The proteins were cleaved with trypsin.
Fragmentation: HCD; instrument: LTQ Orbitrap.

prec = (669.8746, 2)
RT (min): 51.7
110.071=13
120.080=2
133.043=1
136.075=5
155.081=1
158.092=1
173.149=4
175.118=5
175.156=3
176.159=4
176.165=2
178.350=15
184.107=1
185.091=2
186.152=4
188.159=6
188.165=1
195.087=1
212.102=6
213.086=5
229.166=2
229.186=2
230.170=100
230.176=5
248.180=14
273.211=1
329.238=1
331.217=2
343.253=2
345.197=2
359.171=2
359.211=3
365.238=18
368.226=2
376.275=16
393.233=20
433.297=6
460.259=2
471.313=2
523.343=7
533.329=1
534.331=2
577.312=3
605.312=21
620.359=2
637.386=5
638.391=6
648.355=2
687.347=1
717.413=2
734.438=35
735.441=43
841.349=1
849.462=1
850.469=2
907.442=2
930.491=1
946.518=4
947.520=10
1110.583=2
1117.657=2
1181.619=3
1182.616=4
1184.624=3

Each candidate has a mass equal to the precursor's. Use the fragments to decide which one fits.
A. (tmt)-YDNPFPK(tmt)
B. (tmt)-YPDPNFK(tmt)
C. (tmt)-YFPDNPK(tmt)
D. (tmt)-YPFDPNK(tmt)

Option B. b and y ions that find a matching peak: 3 for A, 8 for B, 3 for C and 4 for D.

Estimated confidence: very high
Ion assignments:
120.080,immonium F
136.075,immonium Y
230.170,cleaved tag
359.171,internal-PNF
359.211,y4-NH3²⁺
365.238,a1
376.275,y1
393.233,b1
523.343,y2
577.312,a3
605.312,b3
620.359,y3-NH3
637.386,y3
717.413,y4-NH3
734.438,y4
849.462,y5
946.518,y6